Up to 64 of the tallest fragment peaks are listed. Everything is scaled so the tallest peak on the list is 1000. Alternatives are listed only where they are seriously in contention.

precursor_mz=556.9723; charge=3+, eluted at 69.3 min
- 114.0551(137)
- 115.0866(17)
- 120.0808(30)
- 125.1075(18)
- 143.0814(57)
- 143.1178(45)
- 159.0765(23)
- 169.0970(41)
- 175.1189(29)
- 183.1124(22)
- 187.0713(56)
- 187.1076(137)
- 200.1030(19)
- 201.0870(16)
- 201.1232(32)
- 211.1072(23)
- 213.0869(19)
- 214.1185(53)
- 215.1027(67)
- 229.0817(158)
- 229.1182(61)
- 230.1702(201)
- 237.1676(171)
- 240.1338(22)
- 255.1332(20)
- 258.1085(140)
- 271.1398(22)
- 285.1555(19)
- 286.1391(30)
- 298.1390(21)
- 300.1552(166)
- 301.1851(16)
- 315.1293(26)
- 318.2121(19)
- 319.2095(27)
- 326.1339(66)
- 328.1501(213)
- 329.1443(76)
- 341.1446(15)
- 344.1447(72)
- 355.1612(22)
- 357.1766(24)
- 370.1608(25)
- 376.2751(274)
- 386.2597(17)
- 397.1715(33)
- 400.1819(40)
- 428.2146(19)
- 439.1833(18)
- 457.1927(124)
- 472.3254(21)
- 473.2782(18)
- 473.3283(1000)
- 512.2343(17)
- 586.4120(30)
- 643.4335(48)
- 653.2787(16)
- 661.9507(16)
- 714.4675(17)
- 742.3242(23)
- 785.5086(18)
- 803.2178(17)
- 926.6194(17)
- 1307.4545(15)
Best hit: (+42.01)-ADVEVDAAAAAGIPK(+229.16) (prob. 0.99)
Elemental formula: C70[13C]4H122N17[15N]O25
Mass error: +1.1 ppm
Matched intensity: 85%
Bond coverage: 11 of 14
From protein: 40S ribosomal protein S15a (KIW84_070294, A0A9D4VFY4)
Residues: 2-16
Explained peaks: 376.2751 y1 +K(+229.16), 473.3283 y2 +P, 237.1676 y2++, 586.4120 y3 +I, 643.4335 y4 +G, 714.4675 y5 +A, 785.5086 y6 +A, 114.0551 b1 +(+42.01)-A, 229.0817 b2 +D, 328.1501 b3 +V, 457.1927 b4 +E, 742.3242 b7 +VDA, 439.1833 b4-H2O, 653.2787 b6-H2O, 201.0870 a2, 300.1552 a3, 115.0866 internal AA-CO, 143.0814 internal AA, 159.0765 internal DA-CO, 187.0713 internal DA, 187.1076 internal DV-CO, 200.1030 internal AAG, 201.1232 internal VE-CO, 211.1072 internal VE-H2O, 214.1185 internal AAA, 215.1027 internal DV, 229.1182 internal VE, 258.1085 internal DAA, 271.1398 internal AAAG, 285.1555 internal AAAA, 286.1391 internal VDA, 326.1339 internal DVE-H2O, 329.1443 internal DAAA, 344.1447 internal DVE, 357.1766 internal VDAA, 230.1702 cleaved tag

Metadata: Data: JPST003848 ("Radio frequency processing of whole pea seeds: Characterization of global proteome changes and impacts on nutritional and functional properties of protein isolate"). Species: Lathyrus oleraceus subsp. oleraceus. Sample details: material: seed protein isolate. The digestion used trypsin. Tandem mass spectra were obtained on Q Exactive by means of HCD fragmentation.